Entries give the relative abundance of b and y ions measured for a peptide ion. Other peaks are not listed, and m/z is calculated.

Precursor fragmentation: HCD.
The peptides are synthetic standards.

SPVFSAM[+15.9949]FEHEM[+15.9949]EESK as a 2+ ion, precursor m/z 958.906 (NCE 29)
BEGIN PEAKS
147.113	10 y1
185.092	42 b2
234.145	50 y2
284.160	100 b3
363.187	19 y3
431.229	43 b4
492.230	14 y4
518.261	18 b5
575.255	9 b10²⁺
589.298	16 b6
639.265	22 y5
664.760	5 y10²⁺
700.279	10 y11²⁺
736.333	12 b7
743.795	22 y12²⁺
768.308	21 y6
817.329	60 y13²⁺
866.863	11 y14²⁺
883.402	24 b8
905.367	40 y7
915.390	20 y15²⁺
1012.444	10 b9
1034.410	21 y8
1149.503	11 b10
1181.478	27 y9
1278.546	11 b11
1328.513	22 y10
1399.550	22 y11
1425.581	5 b12
1486.583	42 y12
1554.624	4 b13
1633.651	19 y13
1683.667	10 b14
1732.719	6 y14
END PEAKS

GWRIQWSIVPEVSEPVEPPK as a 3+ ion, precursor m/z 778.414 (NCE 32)
BEGIN PEAKS
147.113	7 y1
244.166	15 y2
341.218	100 y3
400.209	3 b3
414.219	1 b6²⁺
457.735	11 b7²⁺
470.261	9 y4
491.266	6 y9²⁺
513.293	2 b4
514.277	13 b8²⁺
555.787	1 y10²⁺
563.811	5 b9²⁺
604.314	56 y11²⁺
641.352	11 b5
653.848	5 y12²⁺
666.382	52 y6
710.390	3 y13²⁺
795.425	8 y7
827.431	8 b6
882.457	37 y8
914.463	27 b7
981.525	33 y9
1027.547	63 b8
1110.568	14 y10
1126.616	76 b9
1207.620	83 y11
1306.689	4 y12
1352.711	2 b11
END PEAKS

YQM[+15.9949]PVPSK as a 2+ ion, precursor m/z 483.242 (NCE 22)
BEGIN PEAKS
147.113	4 y1
234.145	4 y2
292.129	71 b2
331.198	61 y3
337.681	4 y6²⁺
401.710	18 y7²⁺
430.266	2 y4
439.165	41 b3
527.319	65 y5
536.217	1 b4
635.286	28 b5
674.354	100 y6
732.339	2 b6
802.413	5 y7
819.371	3 b7
END PEAKS

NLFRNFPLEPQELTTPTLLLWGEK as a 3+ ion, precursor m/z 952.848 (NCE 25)
BEGIN PEAKS
147.113	2 y1
228.134	2 b2
333.177	10 y3
445.238	5 b7²⁺
501.780	2 b8²⁺
519.256	9 y4
528.808	11 y9²⁺
531.304	2 b4
566.301	9 b9²⁺
579.332	4 y10²⁺
632.340	6 y5
645.347	3 b5
678.857	7 b11²⁺
743.378	27 b12²⁺
745.424	5 y6
792.415	24 b6
799.920	15 b13²⁺
850.444	10 b14²⁺
858.508	4 y7
863.475	63 y15²⁺
900.968	5 b15²⁺
927.996	3 y16²⁺
959.556	2 y8
1002.552	14 b8
1033.064	8 y18²⁺
1056.609	71 y9
1106.599	3 y19²⁺
1113.102	2 b19²⁺
1131.595	100 b9
1157.656	27 y10
1258.704	38 y11
1262.684	2 b21²⁺
1315.205	2 y22²⁺
1356.706	5 b11
1371.788	11 y12
1485.749	4 b12
1500.831	8 y13
1598.833	4 b13
1725.942	7 y15
END PEAKS